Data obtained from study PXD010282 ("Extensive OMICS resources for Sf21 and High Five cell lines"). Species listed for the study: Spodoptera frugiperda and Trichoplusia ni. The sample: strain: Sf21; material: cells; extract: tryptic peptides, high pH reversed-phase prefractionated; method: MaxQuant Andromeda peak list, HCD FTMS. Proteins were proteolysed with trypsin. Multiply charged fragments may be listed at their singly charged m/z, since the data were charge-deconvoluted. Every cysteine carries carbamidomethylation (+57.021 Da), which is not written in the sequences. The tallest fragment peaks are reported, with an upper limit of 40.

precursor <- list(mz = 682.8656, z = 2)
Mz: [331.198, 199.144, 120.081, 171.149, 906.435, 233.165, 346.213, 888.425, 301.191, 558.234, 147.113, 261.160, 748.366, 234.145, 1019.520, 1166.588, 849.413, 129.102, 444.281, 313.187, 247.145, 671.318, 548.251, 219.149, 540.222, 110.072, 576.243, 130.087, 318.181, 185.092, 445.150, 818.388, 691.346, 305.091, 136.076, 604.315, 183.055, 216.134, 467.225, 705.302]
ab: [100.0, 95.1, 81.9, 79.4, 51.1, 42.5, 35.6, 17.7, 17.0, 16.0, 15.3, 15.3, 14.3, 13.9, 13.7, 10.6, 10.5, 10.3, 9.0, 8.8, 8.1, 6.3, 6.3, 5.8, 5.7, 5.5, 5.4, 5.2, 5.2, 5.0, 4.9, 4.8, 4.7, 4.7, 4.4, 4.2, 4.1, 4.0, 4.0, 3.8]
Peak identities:
120.081	F immonium
129.102	y1-H2O
130.087	y1-NH3
147.113	y1
171.149	a2
185.092	internal PS
199.144	b2
216.134	y2-H2O
219.149	internal VF-CO
233.165	internal FL-CO
234.145	y2
247.145	internal VF
261.160	internal FL
305.091	internal GSC
313.187	y3-H2O
318.181	internal FLG
331.198	y3
346.213	b3
444.281	y4
604.315	y5
691.346	y6
748.366	y7
849.413	y8
888.425	y9-H2O
906.435	y9
1019.520	y10
1166.588	y11
Likeliest peptide: VVFLGTGSCIPSK
Est. probability: 0.99
Runners-up: none found
Mods: only the fixed ones
Molecular formula: C61H101N15O18S
Precursor error: -0.2 ppm
Explained intensity: 88%
Cleavages seen: 11 of 12